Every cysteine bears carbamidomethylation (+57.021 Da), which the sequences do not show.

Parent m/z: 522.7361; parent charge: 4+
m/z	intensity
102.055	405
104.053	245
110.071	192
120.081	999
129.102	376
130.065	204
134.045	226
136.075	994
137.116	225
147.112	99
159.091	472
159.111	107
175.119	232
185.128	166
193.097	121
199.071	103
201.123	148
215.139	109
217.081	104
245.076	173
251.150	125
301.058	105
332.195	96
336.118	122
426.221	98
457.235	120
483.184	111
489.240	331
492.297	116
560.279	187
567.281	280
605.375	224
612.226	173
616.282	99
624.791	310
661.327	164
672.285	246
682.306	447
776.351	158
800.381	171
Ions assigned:
175.119 → y1+
426.221 → y3+
672.285 → y5+
800.381 → y6+
457.235 → y7++
567.281 → y9++
624.791 → y10++
682.306 → y11++
483.184 → b4+
612.226 → b5+
616.282 → y10-NH3++
217.081 → DE-CO internal
245.076 → DE internal
336.118 → GYD internal
102.055 → Imm-E
104.053 → Imm-M
110.071 → Imm-H
120.081 → Imm-F
136.075 → Imm-Y
Assignment: FGYDEIDN[+0.9840]GYLKMDNHR
Confidence: almost certain, 99%
Monoisotopic mass: 2086.9055 Da
Mass error: +4.7 ppm
Intensity explained: 59%
Backbone bonds with an ion: 10 of 16
Species: Homo sapiens
Precursor neutral mass: 2086.915 Da
Order taken from the database: F1-D4, G9-Y10, M13-D14, N15-H16

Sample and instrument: Sample species: Homo sapiens. Conditions of this sample: material: prostate tissue (FFPE radical prostatectomy); extract: whole cell protein extract, SAX fractionated; method: Super-SILAC spike-in reference, Q Exactive. Digestion enzyme: trypsin. Method used for fragmentation: HCD.